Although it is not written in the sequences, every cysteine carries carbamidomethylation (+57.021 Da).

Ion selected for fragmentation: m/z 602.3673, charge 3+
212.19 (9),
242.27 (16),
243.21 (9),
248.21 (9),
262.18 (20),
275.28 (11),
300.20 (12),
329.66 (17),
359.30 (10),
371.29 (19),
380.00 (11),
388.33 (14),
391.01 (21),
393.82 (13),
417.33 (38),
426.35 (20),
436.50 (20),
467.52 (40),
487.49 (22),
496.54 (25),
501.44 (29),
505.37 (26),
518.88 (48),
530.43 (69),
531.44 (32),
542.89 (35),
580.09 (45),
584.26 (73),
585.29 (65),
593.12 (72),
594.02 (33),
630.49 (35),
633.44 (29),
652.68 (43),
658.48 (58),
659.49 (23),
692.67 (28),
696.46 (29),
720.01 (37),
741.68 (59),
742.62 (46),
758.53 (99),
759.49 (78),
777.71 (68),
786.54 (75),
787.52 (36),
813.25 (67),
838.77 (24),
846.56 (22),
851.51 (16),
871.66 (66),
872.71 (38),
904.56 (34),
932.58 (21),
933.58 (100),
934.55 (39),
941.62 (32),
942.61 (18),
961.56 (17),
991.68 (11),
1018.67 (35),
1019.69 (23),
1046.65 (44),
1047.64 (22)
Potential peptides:
#1 RIFLQQFLQELLKK picked at isotope +1: 99%
Chemical formula: C86H142N22O20
Matched intensity: 46%
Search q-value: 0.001
From protein: SWI/SNF chromatin-remodeling complex subunit SWI1 (SWI1, P09547)
Position in protein: 505-518
Species: Saccharomyces cerevisiae
Order taken from the database: R1-F3
Peak assignments: {"b7": 933.58, "y6": 758.53, "b6": 786.54, "b4": 530.43, "y7": 871.66, "b5": 658.48, "b8": 1046.65, "b10++": 652.68, "b7++": 467.52, "b7 isotope": 934.55, "y7 isotope": 872.71, "b3": 417.33, "b6 isotope": 787.52, "y5": 630.49, "y8": 1018.67, "b4 isotope": 531.44, "y4": 501.44, "b5 isotope": 659.49, "y8 isotope": 1019.69, "b8 isotope": 1047.64, "y7++": 436.50, "y3-NH3": 371.29, "a2": 242.27, "y3": 388.33, "b6++": 393.82, "y6++": 380.00, "y2": 275.28}

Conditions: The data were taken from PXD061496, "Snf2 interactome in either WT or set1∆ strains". The sample originates from Saccharomyces cerevisiae. Digestion enzyme: trypsin. Instrument: Orbitrap Fusion. Fragment masses are of low resolution, good to about 0.5 m/z.